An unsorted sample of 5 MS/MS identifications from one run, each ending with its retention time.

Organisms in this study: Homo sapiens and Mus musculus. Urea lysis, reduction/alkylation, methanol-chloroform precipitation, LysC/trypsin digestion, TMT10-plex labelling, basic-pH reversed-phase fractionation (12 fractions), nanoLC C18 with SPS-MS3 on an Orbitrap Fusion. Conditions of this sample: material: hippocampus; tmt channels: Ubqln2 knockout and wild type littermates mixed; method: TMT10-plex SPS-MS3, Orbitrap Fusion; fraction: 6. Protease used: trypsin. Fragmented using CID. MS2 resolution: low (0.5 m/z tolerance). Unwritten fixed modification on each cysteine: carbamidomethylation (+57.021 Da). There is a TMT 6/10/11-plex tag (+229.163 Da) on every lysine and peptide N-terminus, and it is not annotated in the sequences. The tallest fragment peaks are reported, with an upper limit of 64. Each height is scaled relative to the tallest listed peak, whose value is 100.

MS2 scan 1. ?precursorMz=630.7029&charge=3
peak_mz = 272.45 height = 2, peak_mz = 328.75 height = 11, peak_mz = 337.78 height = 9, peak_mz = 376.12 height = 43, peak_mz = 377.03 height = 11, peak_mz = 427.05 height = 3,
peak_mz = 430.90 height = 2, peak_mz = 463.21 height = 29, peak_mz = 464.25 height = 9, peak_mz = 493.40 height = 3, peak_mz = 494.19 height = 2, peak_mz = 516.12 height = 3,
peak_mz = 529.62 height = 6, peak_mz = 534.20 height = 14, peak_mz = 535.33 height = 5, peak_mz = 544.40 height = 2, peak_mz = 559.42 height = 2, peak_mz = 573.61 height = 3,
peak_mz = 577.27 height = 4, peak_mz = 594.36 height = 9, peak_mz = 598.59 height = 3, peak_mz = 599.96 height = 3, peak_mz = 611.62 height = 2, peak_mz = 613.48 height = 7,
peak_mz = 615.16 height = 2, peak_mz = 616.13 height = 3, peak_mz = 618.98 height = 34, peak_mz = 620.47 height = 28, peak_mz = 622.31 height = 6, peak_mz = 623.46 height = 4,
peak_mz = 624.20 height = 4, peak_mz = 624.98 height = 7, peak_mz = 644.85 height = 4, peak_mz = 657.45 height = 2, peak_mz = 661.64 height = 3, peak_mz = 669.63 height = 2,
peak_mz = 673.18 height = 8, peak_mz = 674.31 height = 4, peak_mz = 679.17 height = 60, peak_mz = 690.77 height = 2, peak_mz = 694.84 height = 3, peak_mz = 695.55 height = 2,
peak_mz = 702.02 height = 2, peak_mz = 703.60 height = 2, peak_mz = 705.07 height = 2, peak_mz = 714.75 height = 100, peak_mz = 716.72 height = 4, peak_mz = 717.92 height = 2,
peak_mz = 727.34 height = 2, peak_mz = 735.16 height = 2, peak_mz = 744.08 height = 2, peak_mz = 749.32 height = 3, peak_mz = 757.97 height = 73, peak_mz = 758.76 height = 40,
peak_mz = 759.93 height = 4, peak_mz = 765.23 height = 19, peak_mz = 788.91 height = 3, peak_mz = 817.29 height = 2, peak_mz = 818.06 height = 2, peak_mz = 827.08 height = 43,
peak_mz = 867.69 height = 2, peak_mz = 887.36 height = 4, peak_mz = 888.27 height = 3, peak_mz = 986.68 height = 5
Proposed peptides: {"TLENTVVAEAVASK": "fairly high"}
Marked peaks: y1+ +K 376.12 | y2+ +S 463.21 | y3+ +A 534.20 | b6+ 887.36 | b11++ 679.17 | b12++ +A 714.75 | b13++ +S 757.97 | b10-H2O++ 620.47 | y1+ isotope 377.03 | y2+ isotope 464.25 | y3+ isotope 535.33
tR = 126.7 min

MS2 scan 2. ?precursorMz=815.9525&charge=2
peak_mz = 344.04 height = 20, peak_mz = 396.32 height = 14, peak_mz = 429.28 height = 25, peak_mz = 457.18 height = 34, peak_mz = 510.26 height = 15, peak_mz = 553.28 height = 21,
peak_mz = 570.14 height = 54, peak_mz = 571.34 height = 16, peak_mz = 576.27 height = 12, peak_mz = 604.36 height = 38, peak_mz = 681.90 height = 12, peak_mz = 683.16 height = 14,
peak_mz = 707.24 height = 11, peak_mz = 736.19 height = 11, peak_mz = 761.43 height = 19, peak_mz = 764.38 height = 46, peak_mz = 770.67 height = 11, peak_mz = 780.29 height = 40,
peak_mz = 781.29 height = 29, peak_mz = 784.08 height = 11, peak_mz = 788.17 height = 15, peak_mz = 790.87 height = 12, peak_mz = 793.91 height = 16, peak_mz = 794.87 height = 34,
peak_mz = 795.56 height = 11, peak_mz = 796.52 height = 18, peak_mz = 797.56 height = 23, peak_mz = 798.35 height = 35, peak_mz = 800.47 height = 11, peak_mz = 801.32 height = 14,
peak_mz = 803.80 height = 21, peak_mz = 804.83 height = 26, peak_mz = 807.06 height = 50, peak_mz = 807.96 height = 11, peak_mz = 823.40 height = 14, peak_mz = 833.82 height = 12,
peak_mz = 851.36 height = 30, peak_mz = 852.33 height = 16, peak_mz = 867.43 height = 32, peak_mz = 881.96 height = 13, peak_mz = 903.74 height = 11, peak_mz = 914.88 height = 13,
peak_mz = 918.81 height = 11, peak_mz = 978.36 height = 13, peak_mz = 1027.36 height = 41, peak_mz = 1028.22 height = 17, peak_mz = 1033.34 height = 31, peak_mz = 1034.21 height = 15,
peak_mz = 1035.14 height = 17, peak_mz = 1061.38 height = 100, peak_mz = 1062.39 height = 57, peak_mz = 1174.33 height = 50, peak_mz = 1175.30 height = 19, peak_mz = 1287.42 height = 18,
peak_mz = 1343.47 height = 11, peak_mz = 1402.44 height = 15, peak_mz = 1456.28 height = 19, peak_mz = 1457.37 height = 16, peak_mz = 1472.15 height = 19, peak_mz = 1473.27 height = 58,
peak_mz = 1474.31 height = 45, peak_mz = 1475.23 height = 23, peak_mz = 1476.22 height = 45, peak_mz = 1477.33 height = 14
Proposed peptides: {"GGLFCSPLPGAGLR": "high"}
Marked peaks: y6+ 570.14 | y7+ +L 683.16 | y8+ +P 780.29 | y9+ +S 867.43 | y10+ +C 1027.36 | y11+ +F 1174.33 | y12+ +L 1287.42 | b2+ +GG 344.04 | b3+ +L 457.18 | b4+ +F 604.36 | b5+ +C 764.38 | b6+ +S 851.36 | b8+ +PL 1061.38 | b12+ 1343.47 | a3+ 429.28 | a4+ 576.27 | a5+ 736.19 | a6+ 823.40 | p-H2O++ 807.06 | b6+ isotope 852.33 | y10+ isotope 1028.22 | b8+ isotope 1062.39 | y11+ isotope 1175.30
tR = 137.5 min

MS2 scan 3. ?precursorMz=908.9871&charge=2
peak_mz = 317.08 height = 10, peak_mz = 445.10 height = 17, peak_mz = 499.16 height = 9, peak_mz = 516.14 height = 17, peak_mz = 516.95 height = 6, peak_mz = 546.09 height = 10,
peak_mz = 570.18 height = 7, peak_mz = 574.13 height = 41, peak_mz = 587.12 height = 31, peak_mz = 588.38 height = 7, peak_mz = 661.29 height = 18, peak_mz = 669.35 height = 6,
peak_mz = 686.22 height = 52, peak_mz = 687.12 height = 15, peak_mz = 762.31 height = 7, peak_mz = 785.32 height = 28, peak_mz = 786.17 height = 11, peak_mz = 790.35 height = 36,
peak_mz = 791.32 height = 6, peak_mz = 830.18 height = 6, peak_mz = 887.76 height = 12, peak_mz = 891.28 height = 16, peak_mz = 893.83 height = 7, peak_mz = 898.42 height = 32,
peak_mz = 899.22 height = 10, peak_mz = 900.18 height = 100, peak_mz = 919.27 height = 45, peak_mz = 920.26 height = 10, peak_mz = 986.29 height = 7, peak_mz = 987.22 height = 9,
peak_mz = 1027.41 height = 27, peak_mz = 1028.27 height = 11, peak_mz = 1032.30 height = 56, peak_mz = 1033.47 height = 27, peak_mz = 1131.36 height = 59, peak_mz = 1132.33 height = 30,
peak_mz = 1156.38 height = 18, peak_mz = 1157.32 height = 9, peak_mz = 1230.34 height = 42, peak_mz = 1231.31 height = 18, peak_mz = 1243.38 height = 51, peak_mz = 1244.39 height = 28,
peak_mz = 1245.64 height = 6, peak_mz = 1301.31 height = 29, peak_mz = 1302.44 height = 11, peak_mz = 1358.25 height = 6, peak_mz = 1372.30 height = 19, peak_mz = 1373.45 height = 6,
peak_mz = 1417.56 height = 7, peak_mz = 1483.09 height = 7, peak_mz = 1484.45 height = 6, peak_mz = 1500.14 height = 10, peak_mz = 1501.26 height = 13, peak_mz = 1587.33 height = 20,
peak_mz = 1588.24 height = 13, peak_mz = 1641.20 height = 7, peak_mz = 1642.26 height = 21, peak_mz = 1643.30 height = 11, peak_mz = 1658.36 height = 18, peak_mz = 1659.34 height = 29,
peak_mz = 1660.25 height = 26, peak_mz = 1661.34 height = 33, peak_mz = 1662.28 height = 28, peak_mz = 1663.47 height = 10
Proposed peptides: {"SQESEELVVAGGGGLR": "high"}
Marked peaks: y6+ 516.14 | y7+ +A 587.12 | y8+ +V 686.22 | y9+ +V 785.32 | y10+ +L 898.42 | y11+ +E 1027.41 | y12+ +E 1156.38 | y13+ +S 1243.38 | b1+ +S 317.08 | b2+ +Q 445.10 | b3+ +E 574.13 | b4+ +S 661.29 | b5+ +E 790.35 | b6+ +E 919.27 | b7+ +L 1032.30 | b8+ +V 1131.36 | b9+ +V 1230.34 | y6-NH3+ 499.16 | a3+ 546.09 | a5+ 762.31 | a6+ 891.28 | p-H2O++ 900.18 | y6+ isotope 516.95 | y8+ isotope 687.12 | y9+ isotope 786.17 | b5+ isotope 791.32 | b6+ isotope 920.26 | y11+ isotope 1028.27 | b7+ isotope 1033.47 | b8+ isotope 1132.33 | y12+ isotope 1157.32 | b9+ isotope 1231.31 | y13+ isotope 1244.39
tR = 81.0 min

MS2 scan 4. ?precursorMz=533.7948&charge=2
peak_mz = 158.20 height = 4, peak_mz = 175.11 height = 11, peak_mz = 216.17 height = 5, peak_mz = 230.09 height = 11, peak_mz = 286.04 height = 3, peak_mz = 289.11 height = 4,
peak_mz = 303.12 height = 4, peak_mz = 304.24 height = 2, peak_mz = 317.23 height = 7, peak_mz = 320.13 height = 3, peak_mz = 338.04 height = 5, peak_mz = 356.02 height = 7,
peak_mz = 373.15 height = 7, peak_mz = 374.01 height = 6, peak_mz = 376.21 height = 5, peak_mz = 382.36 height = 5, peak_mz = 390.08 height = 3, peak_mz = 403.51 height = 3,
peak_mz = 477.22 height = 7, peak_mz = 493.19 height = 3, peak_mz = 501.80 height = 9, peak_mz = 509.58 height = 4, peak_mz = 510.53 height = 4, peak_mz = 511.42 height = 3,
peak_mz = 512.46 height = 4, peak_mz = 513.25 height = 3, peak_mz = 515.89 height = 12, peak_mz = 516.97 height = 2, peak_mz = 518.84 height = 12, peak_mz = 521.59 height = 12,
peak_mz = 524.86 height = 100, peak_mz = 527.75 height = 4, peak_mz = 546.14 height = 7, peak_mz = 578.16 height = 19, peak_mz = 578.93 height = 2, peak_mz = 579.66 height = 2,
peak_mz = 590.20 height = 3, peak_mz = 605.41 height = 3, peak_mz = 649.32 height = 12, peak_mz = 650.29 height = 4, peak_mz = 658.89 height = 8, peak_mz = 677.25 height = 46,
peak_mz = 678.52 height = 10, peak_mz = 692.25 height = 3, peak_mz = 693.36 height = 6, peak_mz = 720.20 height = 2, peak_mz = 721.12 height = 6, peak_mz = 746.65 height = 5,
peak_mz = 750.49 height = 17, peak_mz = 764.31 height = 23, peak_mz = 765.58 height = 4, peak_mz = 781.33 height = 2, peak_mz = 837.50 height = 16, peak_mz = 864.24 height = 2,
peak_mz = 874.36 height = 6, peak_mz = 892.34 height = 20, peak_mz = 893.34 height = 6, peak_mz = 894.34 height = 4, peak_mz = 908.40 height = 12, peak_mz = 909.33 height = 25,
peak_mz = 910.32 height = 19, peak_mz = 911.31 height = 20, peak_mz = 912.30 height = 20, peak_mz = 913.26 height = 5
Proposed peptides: {"SGFGVSQR": "high"}
Marked peaks: y1+ +R 175.11 | y2+ +Q 303.12 | y3+ +S 390.08 | y5+ +GV 546.14 | y6+ +F 693.36 | y7+ +G 750.49 | b1+ +S 317.23 | b4+ +GFG 578.16 | b5+ +V 677.25 | b6+ +S 764.31 | b7+ +Q 892.34 | y2-NH3+ 286.04 | y3-NH3+ 373.15 | b2-H2O+ 356.02 | b7-H2O+ 874.36 | a1+ 289.11 | a3+ 493.19 | a5+ 649.32 | p-H2O++ 524.86 | b7+ isotope 893.34
tR = 23.3 min

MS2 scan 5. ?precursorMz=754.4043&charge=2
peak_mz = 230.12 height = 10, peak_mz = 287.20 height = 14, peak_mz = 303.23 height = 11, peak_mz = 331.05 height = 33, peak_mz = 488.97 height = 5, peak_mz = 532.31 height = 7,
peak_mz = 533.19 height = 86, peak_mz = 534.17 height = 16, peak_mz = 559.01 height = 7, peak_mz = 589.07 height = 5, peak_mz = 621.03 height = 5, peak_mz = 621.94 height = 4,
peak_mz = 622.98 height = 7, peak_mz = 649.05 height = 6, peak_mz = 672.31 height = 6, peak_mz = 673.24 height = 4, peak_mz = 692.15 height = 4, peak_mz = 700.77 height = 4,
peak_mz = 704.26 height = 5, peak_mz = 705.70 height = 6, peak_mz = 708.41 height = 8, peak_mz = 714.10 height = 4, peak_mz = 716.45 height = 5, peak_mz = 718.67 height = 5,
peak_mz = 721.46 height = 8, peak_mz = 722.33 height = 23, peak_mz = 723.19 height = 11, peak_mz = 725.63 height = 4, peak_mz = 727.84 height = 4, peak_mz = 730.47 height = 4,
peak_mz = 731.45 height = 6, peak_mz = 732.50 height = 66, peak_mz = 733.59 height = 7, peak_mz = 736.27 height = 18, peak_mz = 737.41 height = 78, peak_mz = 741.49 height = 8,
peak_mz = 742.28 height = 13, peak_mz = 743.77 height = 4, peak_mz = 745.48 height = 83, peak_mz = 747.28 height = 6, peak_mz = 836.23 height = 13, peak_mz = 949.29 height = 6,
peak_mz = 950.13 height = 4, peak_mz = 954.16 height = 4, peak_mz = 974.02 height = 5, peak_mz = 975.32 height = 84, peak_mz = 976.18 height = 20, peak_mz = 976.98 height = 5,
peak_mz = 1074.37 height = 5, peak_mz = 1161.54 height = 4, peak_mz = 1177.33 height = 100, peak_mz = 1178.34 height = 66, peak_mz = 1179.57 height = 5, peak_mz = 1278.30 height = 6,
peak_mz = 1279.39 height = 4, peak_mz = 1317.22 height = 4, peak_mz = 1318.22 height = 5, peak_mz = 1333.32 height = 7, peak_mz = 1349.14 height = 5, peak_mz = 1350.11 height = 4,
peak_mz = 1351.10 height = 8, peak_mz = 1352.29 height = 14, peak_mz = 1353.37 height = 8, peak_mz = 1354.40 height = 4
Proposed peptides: {"TPMLSTDVSTAR": "high"}
Marked peaks: y5+ 533.19 | y8+ +STD 836.23 | y9+ +L 949.29 | y11+ +PM 1177.33 | b1+ +T 331.05 | b4+ +PML 672.31 | b7+ +STD 975.32 | b8+ +V 1074.37 | b9+ +S 1161.54 | b5-NH3+ 742.28 | a1+ 303.23 | p-H2O++ 745.48 | y5+ isotope 534.17 | y9+ isotope 950.13 | b7+ isotope 976.18 | y11+ isotope 1178.34
tR = 72.6 min